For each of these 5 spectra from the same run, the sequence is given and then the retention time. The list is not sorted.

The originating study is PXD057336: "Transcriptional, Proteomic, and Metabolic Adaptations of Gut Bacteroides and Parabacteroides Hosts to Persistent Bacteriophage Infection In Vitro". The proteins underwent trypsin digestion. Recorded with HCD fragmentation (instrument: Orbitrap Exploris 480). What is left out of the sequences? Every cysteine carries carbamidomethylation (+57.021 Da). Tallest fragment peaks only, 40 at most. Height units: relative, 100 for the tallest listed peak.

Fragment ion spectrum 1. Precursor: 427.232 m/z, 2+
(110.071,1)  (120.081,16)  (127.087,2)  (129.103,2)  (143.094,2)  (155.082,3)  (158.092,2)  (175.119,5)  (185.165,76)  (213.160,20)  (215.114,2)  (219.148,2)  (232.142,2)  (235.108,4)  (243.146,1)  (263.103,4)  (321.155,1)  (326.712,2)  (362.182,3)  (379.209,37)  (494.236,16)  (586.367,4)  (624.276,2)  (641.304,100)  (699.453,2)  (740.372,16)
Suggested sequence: LVFDFGR (99%)
Peak identities: imm. F 120.081, y1-NH3 158.092, y1 175.119, a2 185.165, b2 213.160, y2-NH3 215.114, y2 232.142, internal FD-CO 235.108, internal FD 263.103, y5²⁺ 321.155, y3-NH3 362.182, y3 379.209, y4 494.236, y5-NH3 624.276, y5 641.304, y6 740.372
RT: 76.7 min

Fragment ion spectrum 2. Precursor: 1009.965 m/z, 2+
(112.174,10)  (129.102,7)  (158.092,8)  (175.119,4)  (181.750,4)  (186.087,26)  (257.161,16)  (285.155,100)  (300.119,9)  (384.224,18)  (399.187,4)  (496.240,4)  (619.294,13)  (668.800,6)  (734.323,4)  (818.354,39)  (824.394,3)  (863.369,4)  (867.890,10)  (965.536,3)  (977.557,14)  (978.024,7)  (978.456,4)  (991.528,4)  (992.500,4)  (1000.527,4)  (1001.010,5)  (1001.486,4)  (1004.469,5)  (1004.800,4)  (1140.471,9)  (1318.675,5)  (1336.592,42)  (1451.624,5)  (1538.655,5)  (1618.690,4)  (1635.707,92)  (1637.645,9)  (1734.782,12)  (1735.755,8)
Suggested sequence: NAVVPSDPVYNEDGSWNR (99%)
Peak identities: a2 158.092, y1 175.119, b2 186.087, a3 257.161, b3 285.155, internal PSD 300.119, b4 384.224, internal VPSD 399.187, internal PSDPV 496.240, y5 619.294, y11²⁺ 668.800, y6 734.323, y14²⁺ 818.354, y7 863.369, y15²⁺ 867.890, y9 1140.471, y11 1336.592, y12 1451.624, y13 1538.655, y14-NH3 1618.690, y14 1635.707, y15 1734.782
RT: 69.7 min

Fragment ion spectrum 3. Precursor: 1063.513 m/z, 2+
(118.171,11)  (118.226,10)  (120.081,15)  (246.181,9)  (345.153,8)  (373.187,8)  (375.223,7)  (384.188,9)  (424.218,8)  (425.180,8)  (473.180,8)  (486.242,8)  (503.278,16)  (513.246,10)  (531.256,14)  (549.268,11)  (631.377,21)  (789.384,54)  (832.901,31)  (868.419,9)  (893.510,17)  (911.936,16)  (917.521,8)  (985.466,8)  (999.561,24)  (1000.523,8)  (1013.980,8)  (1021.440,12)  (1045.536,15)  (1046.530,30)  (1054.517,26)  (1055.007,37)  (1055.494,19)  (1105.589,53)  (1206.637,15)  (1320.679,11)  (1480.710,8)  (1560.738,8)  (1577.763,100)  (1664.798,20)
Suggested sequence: VGFSASPCNTPDYVKQEVK (99%)
Peak identities: imm. F 120.081, y2 246.181, b4-H2O 373.187, y3 375.223, internal PCNT 473.180, y4 503.278, b6-H2O 531.256, b6 549.268, y5 631.377, y13²⁺ 789.384, y14²⁺ 832.901, y15²⁺ 868.419, y7 893.510, y16²⁺ 911.936, y17²⁺ 985.466, y18²⁺ 1013.980, b10 1021.440, p-H2O²⁺ 1054.517, p-NH3²⁺ 1055.007, y9 1105.589, y10 1206.637, y11 1320.679, y12 1480.710, y13-NH3 1560.738, y13 1577.763, y14 1664.798
RT: 58.3 min

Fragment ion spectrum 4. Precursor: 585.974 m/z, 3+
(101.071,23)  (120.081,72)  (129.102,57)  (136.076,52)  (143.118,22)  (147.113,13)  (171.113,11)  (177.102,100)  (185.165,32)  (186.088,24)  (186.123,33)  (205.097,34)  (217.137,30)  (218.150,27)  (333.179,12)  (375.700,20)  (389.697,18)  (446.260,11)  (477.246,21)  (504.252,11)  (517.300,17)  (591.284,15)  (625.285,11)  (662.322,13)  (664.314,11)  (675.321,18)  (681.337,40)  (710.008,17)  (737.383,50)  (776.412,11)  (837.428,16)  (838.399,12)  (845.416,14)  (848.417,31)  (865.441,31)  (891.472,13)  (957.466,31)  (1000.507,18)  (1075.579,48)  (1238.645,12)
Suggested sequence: GFANKYPIQGYALDAK (99%)
Peak identities: imm. Q 101.071, imm. F 120.081, y1-H2O 129.102, imm. Y 136.076, y1 147.113, a2 177.102, internal AN 186.088, b2 205.097, y2 218.150, y3 333.179, b7²⁺ 389.697, y4 446.260, internal ANKY 477.246, y5 517.300, b6-NH3 664.314, b6 681.337, y7 737.383, y14²⁺ 776.412, y8-NH3 848.417, y8 865.441, b8 891.472, y10 1075.579, y11 1238.645
RT: 62.8 min

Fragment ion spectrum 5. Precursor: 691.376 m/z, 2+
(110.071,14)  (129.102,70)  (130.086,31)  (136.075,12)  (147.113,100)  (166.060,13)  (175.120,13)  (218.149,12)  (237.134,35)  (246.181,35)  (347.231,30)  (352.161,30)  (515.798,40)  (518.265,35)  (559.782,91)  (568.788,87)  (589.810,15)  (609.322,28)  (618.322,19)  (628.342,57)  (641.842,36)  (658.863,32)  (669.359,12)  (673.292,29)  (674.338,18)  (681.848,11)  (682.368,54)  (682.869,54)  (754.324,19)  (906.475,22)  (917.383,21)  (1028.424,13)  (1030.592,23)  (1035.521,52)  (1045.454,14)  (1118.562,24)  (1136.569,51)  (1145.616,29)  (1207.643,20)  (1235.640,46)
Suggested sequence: VHDVREAVETVK (99%)
Peak identities: imm. H 110.071, y1-H2O 129.102, y1-NH3 130.086, y1 147.113, b2 237.134, y2 246.181, y3 347.231, b3 352.161, y9²⁺ 515.798, b9²⁺ 518.265, b10-H2O²⁺ 559.782, b10²⁺ 568.788, b11-H2O²⁺ 609.322, b11²⁺ 618.322, y11²⁺ 641.842, p-H2O²⁺ 682.368, p-NH3²⁺ 682.869, b8 906.475, y9 1030.592, b9 1035.521, b10-H2O 1118.562, b10 1136.569, y10 1145.616, a11 1207.643, b11 1235.640
RT: 40.6 min